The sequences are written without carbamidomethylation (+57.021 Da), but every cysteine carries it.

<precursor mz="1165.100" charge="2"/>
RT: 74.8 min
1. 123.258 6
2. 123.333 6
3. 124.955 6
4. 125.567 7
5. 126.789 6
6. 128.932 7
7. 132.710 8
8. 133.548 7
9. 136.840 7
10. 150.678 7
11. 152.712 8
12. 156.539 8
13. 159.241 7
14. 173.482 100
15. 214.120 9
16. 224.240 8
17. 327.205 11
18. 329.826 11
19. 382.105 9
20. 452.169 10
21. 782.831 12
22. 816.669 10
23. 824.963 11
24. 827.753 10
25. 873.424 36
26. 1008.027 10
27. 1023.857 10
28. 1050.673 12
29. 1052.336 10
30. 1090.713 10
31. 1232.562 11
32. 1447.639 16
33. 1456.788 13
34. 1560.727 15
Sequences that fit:
- ILGLTASILNGKCDPEELEEK, uncertain, 60%
Neutral mass: 2328.185 Da
Explained peaks: 873.424 y7 | 1447.639 y12 | 1560.727 y13 | 1456.788 b14

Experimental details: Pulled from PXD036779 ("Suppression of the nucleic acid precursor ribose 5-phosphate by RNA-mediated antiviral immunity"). The sample analysed here came from Homo sapiens. GFP-Trap capture from RIPA lysates; TCEP/CAA reduction-alkylation, trypsin digestion; nanoLC on Acclaim PepMap C18 (50 cm), 98 min gradient; Orbitrap Fusion Tribrid, DDA; Byonic search for phosphosites. Sample details: strain: HEK293 (PKR suppressed); material: cells; time: 48 h after transfection; extract: GFP-Trap pull-down, tryptic digest. Peptides were produced with trypsin as the protease. Instrument = Orbitrap Fusion.